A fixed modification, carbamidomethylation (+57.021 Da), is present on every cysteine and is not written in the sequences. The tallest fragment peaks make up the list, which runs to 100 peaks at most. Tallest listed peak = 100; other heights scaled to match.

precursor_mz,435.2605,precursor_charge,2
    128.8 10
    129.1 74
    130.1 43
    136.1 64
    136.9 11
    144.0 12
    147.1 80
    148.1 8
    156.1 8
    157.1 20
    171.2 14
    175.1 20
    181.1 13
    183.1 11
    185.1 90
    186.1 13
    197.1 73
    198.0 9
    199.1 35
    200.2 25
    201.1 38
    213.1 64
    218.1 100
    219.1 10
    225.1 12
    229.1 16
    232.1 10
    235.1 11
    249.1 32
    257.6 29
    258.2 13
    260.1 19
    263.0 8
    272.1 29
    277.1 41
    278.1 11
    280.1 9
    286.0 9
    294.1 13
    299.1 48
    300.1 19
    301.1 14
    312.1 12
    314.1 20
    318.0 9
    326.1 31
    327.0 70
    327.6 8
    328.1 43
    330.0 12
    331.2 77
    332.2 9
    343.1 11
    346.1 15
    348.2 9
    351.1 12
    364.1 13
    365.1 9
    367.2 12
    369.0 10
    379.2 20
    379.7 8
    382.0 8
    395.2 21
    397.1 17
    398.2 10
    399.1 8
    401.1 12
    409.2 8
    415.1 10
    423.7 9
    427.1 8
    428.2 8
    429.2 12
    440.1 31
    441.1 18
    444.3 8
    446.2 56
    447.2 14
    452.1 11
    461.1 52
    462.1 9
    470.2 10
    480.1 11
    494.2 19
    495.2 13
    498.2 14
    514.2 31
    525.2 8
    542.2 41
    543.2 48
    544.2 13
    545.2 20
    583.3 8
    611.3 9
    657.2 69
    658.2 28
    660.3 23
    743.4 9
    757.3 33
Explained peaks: 136.1 Y immonium, 147.1 y1+, 185.1 a2+, 213.1 b2+, 218.1 y2+, 331.2 y3+, 348.2 a3+, 494.2 y4+, 657.2 y5+, 658.2 y5+ isotope
Leading candidate: VLYYIAK, probability 99%
Elemental formula: C44H68N8O10; Precursor mass error: +0.7 ppm; Cleavages seen: 5 of 6; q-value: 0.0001; Protein match: UDP-glucuronate decarboxylase (Tery_2478, Q111Y7); Position in protein: 516-522; Order not fixed by the main ion series: V1-L2

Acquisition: In terms of species, the sample is from Trichodesmium erythraeum IMS101. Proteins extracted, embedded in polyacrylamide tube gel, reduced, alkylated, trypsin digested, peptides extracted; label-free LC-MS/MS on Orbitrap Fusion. Cleaved with trypsin. Instrument = Orbitrap Fusion. Fragment masses are of low resolution, good to about 0.5 m/z.